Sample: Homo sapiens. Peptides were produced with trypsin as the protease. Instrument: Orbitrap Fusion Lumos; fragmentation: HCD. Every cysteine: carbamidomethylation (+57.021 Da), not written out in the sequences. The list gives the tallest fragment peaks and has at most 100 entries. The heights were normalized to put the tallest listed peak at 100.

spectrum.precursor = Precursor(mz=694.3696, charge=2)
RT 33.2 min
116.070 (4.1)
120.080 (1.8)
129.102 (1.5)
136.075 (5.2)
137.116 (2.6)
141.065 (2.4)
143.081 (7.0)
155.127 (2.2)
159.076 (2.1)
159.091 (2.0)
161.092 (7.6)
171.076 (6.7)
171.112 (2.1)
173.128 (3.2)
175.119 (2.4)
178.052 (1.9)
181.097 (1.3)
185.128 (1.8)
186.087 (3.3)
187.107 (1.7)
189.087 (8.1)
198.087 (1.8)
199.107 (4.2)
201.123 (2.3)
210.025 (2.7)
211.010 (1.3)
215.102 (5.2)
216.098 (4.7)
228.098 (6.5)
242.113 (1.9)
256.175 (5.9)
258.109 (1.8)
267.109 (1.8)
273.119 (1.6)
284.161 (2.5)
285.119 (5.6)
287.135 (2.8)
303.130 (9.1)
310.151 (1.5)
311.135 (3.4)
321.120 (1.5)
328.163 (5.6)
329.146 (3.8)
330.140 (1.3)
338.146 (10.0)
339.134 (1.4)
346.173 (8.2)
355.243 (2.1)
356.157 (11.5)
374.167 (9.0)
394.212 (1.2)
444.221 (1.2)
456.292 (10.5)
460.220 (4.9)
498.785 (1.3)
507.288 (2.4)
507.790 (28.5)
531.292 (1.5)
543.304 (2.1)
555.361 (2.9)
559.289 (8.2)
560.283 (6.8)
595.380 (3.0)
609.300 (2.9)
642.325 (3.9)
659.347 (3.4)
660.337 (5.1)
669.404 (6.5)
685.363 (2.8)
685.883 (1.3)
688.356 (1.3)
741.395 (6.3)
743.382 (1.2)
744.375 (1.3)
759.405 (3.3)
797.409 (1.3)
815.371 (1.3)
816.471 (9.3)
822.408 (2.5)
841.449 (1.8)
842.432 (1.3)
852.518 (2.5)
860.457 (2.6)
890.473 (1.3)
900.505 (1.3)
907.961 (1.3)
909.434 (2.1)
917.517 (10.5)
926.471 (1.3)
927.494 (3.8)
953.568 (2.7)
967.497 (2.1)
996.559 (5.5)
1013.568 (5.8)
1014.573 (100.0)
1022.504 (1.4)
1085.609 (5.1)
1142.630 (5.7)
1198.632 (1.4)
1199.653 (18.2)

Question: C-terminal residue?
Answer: Lysine (K).

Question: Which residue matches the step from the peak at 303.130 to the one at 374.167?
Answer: The residue matching the gap of 71.037 is alanine (A), residue mass 71.037.

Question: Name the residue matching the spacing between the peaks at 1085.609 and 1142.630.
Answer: The observed gap, 57.021, agrees with the residue mass of glycine (G), 57.021.

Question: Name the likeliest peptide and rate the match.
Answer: STGGAPTFNVTVTK[+8.0142], probability 99%

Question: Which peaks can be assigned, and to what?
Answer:
mz,ion
155.127,y1
256.175,y2
355.243,y3
456.292,y4
555.361,y5
669.404,y6
816.471,y7
917.517,y8
1014.573,y9
507.790,y9^2+
1085.609,y10
543.304,y10^2+
1142.630,y11
1199.653,y12
189.087,b2
303.130,b4
374.167,b5
137.116,y1-H2O
996.559,y9-H2O
498.785,y9-H2O^2+
171.076,b2-H2O
228.098,b3-H2O
285.119,b4-H2O
356.157,b5-H2O
815.371,b9-H2O
161.092,a2
346.173,a5
685.363,p-H2O^2+
141.065,int TG-H2O
159.076,int TG
171.112,int PT-CO
173.128,int VT-CO
181.097,int PT-H2O
186.087,int GGA
198.087,int TGG-H2O
199.107,int PT
201.123,int VT
216.098,int TGG
287.135,int TGGA
460.220,int PTFN
559.289,int PTFNV
660.337,int PTFNVT
120.080,imm F

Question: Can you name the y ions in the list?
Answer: y1, y2, y3, y4, y5, y6, y7, y8, y9, y10, y11 and y12.

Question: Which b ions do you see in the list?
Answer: b2, b4 and b5.

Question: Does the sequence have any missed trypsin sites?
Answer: Zero missed sites.